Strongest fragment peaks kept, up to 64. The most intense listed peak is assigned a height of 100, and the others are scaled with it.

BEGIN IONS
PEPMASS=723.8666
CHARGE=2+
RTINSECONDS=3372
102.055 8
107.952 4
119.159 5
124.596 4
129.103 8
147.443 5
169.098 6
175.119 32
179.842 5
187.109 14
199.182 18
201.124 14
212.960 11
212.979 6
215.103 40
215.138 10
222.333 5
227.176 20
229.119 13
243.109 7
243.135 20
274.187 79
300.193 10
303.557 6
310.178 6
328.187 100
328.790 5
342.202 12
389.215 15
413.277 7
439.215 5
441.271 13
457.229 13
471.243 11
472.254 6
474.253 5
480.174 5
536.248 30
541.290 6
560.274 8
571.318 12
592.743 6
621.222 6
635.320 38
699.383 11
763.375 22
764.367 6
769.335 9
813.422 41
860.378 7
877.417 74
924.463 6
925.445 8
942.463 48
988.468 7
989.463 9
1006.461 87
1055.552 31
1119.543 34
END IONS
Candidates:
- VDILENQVM(ox)DVR (prob. 70%)
- VDLLENQVM(ox)DVR (prob. 30%)
Ions assigned (best match):
m/z 102.055: E immonium
m/z 175.119: y1
m/z 187.109: a2
m/z 199.182: int IL-CO
m/z 201.124: int DI-CO
m/z 215.103: b2
m/z 215.138: int LE-CO
m/z 227.176: int IL
m/z 229.119: int DI
m/z 243.109: int NQ
m/z 243.135: int LE
m/z 274.187: y2
m/z 300.193: a3
m/z 310.178: b3-H2O
m/z 328.187: b3
m/z 342.202: int DIL
m/z 389.215: y3
m/z 413.277: a4
m/z 439.215: y7²⁺
m/z 441.271: b4
m/z 471.243: int DILE
m/z 472.254: y4-CH4SO
m/z 536.248: y4
m/z 560.274: y9²⁺
m/z 571.318: y5-CH4SO
m/z 635.320: y5
m/z 763.375: y6
m/z 813.422: y7-CH4SO
m/z 877.417: y7
m/z 942.463: y8-CH4SO
m/z 1006.461: y8
m/z 1055.552: y9-CH4SO
m/z 1119.543: y9

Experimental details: The sample was taken from Bos taurus. Conditions of this sample: strain: German Holstein; material: kidney cortex and medulla; medium: total mixed ration, 15% crude protein. Digest: trypsin. Recorded on Q Exactive HF.